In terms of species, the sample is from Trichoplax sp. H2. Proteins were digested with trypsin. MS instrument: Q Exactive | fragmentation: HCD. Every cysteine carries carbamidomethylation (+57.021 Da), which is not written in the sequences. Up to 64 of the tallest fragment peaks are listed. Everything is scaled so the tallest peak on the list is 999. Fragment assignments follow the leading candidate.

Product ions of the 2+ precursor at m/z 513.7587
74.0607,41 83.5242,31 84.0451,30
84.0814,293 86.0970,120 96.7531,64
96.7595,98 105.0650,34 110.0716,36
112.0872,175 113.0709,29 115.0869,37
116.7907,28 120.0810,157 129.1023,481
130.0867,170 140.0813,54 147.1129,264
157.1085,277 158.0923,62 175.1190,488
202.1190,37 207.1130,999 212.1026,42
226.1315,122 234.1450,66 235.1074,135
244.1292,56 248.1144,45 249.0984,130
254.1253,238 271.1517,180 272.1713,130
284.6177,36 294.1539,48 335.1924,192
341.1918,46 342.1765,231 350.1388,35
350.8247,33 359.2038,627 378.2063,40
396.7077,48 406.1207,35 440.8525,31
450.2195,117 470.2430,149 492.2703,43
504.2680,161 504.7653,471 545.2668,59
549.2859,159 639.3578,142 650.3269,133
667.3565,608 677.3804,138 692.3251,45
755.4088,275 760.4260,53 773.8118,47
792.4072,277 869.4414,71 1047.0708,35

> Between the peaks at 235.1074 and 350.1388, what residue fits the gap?
Gap: 115.0314 | Match: aspartate (D) | Residue mass: 115.0269

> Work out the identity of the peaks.
74.0607	T immonium
84.0814	K-NH3 immonium
120.0810	F immonium
129.1023	y1-H2O
130.0867	y1-NH3
147.1129	y1
207.1130	a2
234.1450	y2
235.1074	b2
335.1924	y3
350.1388	b3
396.7077	y7++
450.2195	y4
470.2430	y8++
549.2859	y5
677.3804	y6
692.3251	b6
792.4072	y7

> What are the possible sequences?
SFDKVDTSK
Reliability: 99%
Looks chimeric with: RNPIGEPSR [z=2] - y1 175.1190, b2 271.1517, y3 359.2038, y5 545.2668, b6 667.3565, y7 755.4088, y8 869.4414